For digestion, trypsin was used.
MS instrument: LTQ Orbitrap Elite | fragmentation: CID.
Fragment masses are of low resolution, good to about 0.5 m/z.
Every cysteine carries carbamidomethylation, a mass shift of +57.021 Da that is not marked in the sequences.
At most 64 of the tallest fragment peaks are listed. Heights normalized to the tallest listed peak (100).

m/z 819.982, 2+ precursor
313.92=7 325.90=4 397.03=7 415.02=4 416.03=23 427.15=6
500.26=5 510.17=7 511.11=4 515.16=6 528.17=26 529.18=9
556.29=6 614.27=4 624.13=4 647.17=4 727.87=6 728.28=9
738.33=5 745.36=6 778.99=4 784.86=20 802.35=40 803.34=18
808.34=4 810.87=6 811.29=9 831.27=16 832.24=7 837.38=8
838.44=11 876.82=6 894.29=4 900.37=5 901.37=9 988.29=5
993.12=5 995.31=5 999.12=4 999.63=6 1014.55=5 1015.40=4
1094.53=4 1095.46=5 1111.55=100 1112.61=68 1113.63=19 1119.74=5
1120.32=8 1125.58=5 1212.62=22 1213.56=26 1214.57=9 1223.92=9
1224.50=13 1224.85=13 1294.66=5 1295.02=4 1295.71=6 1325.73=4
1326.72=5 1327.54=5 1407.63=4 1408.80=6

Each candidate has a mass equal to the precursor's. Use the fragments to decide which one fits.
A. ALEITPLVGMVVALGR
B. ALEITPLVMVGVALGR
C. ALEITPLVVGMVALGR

Option: A; peptide: ALEITPLVGMVVALGR.

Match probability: 99%
Ion assignments: 1111.55 [y11] | 1112.61 [y11 isotope] | 802.35 [y8] | 528.17 [b5] | 416.03 [y4] | 1212.62 [y12] | 784.86 [y15^2+] | 803.34 [y8 isotope] | 901.37 [y9] | 529.18 [b5 isotope] | 837.38 [b8] | 510.17 [b5-18] | 313.92 [b3] | 515.16 [y5] | 745.36 [y7] | 727.87 [y14^2+] | 427.15 [b4] | 810.87 [precursor-18^2+] | 556.29 [y11^2+] | 500.26 [a5] | 1294.66 [b13] | 1014.55 [y10] | 738.33 [b7] | 894.29 [b9] | 614.27 [y6] | 1325.73 [y13] | 1094.53 [y11-17] | 1407.63 [b14]